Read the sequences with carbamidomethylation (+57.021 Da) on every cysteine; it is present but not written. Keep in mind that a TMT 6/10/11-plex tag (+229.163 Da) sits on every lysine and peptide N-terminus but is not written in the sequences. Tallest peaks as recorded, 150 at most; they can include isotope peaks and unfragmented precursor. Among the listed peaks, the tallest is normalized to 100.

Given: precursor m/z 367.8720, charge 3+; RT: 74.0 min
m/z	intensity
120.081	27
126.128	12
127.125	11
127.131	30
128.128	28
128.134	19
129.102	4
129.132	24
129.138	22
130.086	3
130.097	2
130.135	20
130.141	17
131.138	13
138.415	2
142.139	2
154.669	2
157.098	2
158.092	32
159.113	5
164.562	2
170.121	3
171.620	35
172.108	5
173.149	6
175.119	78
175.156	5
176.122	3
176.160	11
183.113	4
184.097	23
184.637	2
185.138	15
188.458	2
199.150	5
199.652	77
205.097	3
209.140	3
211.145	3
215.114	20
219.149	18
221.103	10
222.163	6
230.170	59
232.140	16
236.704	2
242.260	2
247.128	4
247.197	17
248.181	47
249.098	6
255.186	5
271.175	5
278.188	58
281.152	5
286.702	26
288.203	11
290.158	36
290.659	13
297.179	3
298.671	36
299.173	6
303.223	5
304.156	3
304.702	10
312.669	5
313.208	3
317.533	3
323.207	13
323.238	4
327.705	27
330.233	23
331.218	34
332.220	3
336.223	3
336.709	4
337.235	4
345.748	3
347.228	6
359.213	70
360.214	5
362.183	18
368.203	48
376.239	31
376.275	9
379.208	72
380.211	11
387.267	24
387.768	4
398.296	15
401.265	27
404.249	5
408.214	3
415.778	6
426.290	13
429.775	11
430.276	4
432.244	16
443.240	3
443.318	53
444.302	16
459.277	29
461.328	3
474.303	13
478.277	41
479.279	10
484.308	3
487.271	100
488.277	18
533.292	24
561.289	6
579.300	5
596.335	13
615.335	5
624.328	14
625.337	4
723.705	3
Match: EQHVFGR
Match probability: 99%
Chemical formula: C46[13C]4H77N14[15N]O13
Calculated mass: 1100.5930 Da
Intensity explained: 47%
Bonds covered: 6 of 6
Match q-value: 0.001
Protein match: Ras-interacting protein 1 (RASIP1, Q5U651)
Residues: 403-409
Observed mass: 1100.594 Da
Peak annotations: imm. F 120.081 | reporter 126.128 | reporter 127.125 | reporter 127.131 | reporter 128.128 | reporter 128.134 | reporter 129.132 | reporter 129.138 | reporter 130.135 | reporter 130.141 | reporter 131.138 | y1-NH3+ 158.092 | y1+ 175.119 | y1+ isotope 176.122 | y2-NH3+ 215.114 | whole tag 230.170 | y2+ 232.140 | b3-NH3++ 304.156 | b3++ 312.669 | a1+ 331.218 | a1+ isotope 332.220 | b1+ 359.213 | b1+ isotope 360.214 | y3-NH3+ 362.183 | y3+ 379.208 | y3+ isotope 380.211 | a2+ 459.277 | y4+ 478.277 | y4+ isotope 479.279 | b2+ 487.271 | b2+ isotope 488.277 | a3+ 596.335 | y5+ 615.335 | b3+ 624.328 | b3+ isotope 625.337

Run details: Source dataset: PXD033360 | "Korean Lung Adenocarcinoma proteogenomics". The sample material stems from Homo sapiens. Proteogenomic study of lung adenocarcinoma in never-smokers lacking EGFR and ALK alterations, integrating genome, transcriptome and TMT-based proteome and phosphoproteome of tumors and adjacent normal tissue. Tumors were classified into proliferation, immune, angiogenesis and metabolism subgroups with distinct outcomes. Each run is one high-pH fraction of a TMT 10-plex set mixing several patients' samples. Conditions of this sample: material: lung tissue; clinical group: never-smoker lung adenocarcinoma without EGFR or ALK alteration; extract: tryptic peptides, high-pH reversed-phase fraction, global proteome; fraction: 5. Protease for the digest: trypsin. Setup: Q Exactive, HCD.